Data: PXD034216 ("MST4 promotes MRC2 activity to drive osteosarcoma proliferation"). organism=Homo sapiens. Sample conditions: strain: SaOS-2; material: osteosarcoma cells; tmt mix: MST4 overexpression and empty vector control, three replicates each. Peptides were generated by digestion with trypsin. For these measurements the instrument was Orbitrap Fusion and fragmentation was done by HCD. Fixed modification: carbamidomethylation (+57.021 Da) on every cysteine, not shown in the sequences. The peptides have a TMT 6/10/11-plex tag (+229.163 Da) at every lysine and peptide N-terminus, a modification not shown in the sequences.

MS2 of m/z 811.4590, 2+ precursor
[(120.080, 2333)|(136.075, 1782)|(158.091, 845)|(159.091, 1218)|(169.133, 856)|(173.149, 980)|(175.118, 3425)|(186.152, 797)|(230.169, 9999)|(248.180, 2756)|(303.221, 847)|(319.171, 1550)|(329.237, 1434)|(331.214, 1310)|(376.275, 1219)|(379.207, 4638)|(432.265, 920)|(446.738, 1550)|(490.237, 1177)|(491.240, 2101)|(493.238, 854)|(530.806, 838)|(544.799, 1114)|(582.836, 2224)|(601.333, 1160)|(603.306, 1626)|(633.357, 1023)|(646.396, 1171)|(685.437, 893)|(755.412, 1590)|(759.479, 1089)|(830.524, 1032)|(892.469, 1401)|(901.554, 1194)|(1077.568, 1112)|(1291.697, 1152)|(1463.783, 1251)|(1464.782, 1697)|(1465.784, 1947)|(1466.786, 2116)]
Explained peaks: 175.118 = y1, 379.207 = y3, 1077.568 = y10, 1291.697 = y12, 331.214 = b1, 432.265 = b2, 646.396 = b4, 759.479 = b5, 830.524 = b6, 901.554 = b7, 158.091 = y1-17, 303.221 = a1, 120.080 = imm. F, 230.169 = cleaved tag
Match: TTLTLAAVQDGFR (confidence 99%)
Modified residues: only the fixed ones | Chemical formula: C69[13C]4H121N18[15N]O22 | Error: -0.2 ppm | Intensity explained: 46% | Bonds covered: 9 of 12 | Protein: Rhotekin (RTKN, Q9BST9) | Residues: 262-274 | Organism: Homo sapiens | Neutral mass: 1620.903 Da | Residues whose order the peaks leave open: V8-D10, G11-F12